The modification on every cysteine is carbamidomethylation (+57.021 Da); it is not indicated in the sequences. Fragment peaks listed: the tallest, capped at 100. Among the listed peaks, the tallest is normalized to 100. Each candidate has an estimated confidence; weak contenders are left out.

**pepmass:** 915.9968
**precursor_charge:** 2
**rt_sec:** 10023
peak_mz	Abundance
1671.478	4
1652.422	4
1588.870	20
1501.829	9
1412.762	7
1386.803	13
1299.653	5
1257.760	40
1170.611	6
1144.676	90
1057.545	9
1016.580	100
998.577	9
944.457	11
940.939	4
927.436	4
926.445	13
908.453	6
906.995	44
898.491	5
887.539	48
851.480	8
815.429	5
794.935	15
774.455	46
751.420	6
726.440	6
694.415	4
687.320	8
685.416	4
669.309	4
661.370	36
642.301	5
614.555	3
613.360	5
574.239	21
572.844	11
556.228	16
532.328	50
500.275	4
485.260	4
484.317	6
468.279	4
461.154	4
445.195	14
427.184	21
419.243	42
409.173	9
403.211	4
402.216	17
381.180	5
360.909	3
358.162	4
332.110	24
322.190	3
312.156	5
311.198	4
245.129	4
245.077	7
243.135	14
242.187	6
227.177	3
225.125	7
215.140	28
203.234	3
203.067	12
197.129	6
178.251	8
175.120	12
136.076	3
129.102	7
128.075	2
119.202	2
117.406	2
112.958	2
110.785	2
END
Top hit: ELSDELKELLELPFR
Estimated confidence: confident, 99%
Also possible: none
Modified residues: none
Molecular formula: C83H135N19O27
Calculated mass: 1829.9775 Da
Cleavages seen: 14 of 14
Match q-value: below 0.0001
Measured neutral mass: 1829.979 Da
Residues the ladder does not order: none
Peak labels: {"1016.580": "y8", "1144.676": "y9", "532.328": "y4", "887.539": "y7", "774.455": "y6", "906.995": "prec-H2O++", "419.243": "y3", "1257.760": "y10", "661.370": "y5", "215.140": "a2", "332.110": "int(SDE)", "427.184": "b4-H2O", "574.239": "b5", "1588.870": "y13", "402.216": "y3-NH3", "556.228": "b5-H2O", "794.935": "y13++", "445.195": "b4", "243.135": "b2", "1386.803": "y11", "926.445": "b8-H2O", "175.120": "y1", "203.067": "int(SD)", "944.457": "b8", "572.844": "y9++", "1057.545": "b9", "1501.829": "y12", "998.577": "y8-H2O", "851.480": "y14++", "687.320": "b6", "245.077": "int(DE)", "1412.762": "b12", "225.125": "b2-H2O", "484.317": "int(LKEL)", "751.420": "y12++", "242.187": "int(LK)", "312.156": "b3-H2O", "358.162": "int(DEL)", "500.275": "y8-NH3++", "485.260": "int(ELLE)", "927.436": "b8-NH3", "669.309": "b6-H2O", "245.129": "int(PF)", "322.190": "y2", "227.177": "int(LL)"}

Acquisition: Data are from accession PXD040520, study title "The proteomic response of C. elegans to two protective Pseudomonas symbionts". The specimen is from Caenorhabditis elegans. Sample conditions: material: whole body; genotype: wild type; treatment: Escherichia coli OP50 (control); time: 12 h post L4 (young adult); medium: peptone-free medium plates. The proteins had been digested by trypsin. Acquisition details: instrument Orbitrap Fusion Lumos, fragmentation HCD.